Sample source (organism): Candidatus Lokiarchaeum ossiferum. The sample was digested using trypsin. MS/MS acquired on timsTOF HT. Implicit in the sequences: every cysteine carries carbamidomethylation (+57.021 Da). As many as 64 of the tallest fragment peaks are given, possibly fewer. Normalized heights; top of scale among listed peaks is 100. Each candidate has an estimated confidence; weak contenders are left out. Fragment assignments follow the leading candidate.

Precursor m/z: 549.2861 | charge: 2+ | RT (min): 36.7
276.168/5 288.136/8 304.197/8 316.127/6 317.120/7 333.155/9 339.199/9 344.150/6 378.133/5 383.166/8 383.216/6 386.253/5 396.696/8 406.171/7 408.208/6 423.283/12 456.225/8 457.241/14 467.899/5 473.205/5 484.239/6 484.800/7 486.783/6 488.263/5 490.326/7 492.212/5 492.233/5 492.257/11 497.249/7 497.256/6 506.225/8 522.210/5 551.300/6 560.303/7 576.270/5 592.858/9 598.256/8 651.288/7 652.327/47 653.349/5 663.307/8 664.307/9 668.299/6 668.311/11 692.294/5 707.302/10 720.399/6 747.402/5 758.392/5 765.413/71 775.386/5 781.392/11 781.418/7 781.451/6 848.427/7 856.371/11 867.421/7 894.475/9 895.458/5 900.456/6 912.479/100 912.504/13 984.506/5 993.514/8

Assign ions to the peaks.
652.327 -> y5, 765.413 -> y6, 912.479 -> y7, 492.257 -> y8^2, 333.155 -> b3, 747.402 -> y6-18, 894.475 -> y7-18, 895.458 -> y7-17, 316.127 -> b3-17, 276.168 -> int. FK, 506.225 -> int. DDFK

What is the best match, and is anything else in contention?
- NAFLDDFKK	firm, 99%

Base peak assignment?
m/z 912.479 is identified as y7, representing the last 7 residues (FLDDFKK), charge 1+.

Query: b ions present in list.
b3.